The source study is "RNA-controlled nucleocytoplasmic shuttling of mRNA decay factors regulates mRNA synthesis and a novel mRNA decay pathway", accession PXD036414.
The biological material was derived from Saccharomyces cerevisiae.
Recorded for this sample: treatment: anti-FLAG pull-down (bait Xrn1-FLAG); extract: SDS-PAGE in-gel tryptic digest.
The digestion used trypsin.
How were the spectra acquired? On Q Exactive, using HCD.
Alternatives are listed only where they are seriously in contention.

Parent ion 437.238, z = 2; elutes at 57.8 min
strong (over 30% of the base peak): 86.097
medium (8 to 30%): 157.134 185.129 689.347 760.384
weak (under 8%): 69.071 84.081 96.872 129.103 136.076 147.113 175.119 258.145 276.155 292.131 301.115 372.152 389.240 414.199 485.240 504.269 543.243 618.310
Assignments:
m/z 84.08: immonium K-17
m/z 86.10: immonium L/I
m/z 129.10: y1-18
m/z 147.11: y1
m/z 157.13: a2
m/z 185.13: b2
m/z 258.15: y2-18
m/z 276.16: y2
m/z 301.12: internal AND
m/z 372.15: internal AAND
m/z 389.24: y3
m/z 414.20: internal ANDL
m/z 485.24: b5
m/z 504.27: y4
m/z 618.31: y5
m/z 689.35: y6
m/z 760.38: y7
Leading candidate: IAANDLEK [99%]
Mods: none | Elemental formula: C37H64N10O14 | Theoretical neutral mass: 872.4603 Da | Matched intensity: 95% | Backbone bonds with an ion: 7 of 7 | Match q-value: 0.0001 | Taxon: Saccharomyces cerevisiae | Observed mass: 872.461 Da | Order not shown by the fragments: none